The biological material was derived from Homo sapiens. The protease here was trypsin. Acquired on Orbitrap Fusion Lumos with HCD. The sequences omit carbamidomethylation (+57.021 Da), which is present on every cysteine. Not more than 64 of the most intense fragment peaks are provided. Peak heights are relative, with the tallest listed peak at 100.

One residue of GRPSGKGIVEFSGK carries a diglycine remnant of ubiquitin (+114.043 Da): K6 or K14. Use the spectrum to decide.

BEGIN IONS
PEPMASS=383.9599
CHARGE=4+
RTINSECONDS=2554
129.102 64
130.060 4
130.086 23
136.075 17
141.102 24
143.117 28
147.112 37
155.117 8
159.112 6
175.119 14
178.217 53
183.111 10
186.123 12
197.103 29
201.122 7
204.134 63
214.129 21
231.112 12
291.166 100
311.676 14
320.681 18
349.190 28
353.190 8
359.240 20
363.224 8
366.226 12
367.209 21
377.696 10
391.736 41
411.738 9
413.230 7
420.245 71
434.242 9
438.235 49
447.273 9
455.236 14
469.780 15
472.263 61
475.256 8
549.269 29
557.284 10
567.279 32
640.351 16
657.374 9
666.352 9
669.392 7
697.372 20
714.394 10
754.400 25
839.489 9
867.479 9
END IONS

K6 is the site: GRPSGK[GG]GIVEFSGK. The signal assigned to y1 at 147.112, y2 at 204.134 and y3 at 291.166 is compatible with K6 and not with K14.

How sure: 0.99
Explained peaks:
- y3, 291.17
- y1-H2O, 129.10
- y2, 204.13
- y4, 438.24
- y1, 147.11
- y5, 567.28
- b2-NH3, 197.10
- y5-H2O, 549.27
- b6^2+, 349.19
- b7, 754.40
- y1-NH3, 130.09
- b2, 214.13
- b6, 697.37
- b5, 455.24
- y2-H2O, 186.12
- b7^2+, 377.70
- a8, 839.49
- b8^2+, 434.24
- b8, 867.48
- y6, 666.35